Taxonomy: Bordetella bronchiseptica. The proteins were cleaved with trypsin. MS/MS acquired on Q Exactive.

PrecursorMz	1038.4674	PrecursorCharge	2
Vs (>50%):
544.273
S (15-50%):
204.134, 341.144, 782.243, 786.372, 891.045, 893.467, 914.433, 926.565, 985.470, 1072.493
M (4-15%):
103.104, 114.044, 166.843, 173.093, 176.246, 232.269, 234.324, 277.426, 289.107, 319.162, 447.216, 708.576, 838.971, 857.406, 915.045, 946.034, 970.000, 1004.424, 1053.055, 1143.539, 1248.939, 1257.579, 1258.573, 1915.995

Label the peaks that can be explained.
m/z 204.13: y2+
m/z 319.16: y3+
m/z 447.22: y5+
m/z 544.27: y6+
m/z 786.37: y9+
m/z 857.41: y10+
m/z 914.43: y11+
m/z 985.47: y12+
m/z 1072.49: y13+
m/z 1143.54: y14+
m/z 1257.58: y15+
m/z 173.09: b2+
m/z 1004.42: b12+
m/z 341.14: internal PGAD
m/z 1258.57: y15+ isotope

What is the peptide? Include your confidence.
#1 TASGEGSASANASAGAGGQPGADGK: very high

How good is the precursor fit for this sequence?
The theoretical value, m/z 1038.4649, yields a relative error of +2.4 ppm.

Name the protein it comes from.
Membrane protein (BB2134, A0A0H3LUH9), residues 385 to 409.